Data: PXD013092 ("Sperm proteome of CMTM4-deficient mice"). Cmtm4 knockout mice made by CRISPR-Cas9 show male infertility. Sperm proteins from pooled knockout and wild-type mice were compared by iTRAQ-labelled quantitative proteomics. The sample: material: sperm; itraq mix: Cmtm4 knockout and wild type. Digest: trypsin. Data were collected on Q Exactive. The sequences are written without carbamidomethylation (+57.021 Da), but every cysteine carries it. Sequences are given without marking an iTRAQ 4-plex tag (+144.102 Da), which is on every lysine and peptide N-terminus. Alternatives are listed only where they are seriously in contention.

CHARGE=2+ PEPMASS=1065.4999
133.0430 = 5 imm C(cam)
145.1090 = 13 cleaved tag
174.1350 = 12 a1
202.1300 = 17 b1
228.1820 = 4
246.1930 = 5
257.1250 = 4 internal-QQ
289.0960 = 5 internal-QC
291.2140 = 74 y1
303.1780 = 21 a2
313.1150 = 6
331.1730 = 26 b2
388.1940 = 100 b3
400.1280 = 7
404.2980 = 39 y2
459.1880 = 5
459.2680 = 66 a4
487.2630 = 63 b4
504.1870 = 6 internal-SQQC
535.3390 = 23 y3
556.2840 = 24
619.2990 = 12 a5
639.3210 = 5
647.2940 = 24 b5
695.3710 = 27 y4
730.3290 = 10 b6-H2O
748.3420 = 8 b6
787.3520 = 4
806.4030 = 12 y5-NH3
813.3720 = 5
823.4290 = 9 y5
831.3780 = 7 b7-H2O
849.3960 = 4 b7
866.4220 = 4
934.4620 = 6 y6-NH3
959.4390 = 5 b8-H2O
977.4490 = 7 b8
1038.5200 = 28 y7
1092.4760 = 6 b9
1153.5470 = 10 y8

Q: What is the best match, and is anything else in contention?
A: GEGVCTTQN[Deamidated]SQQCMLK
Assignment confidence: high
Other candidates: -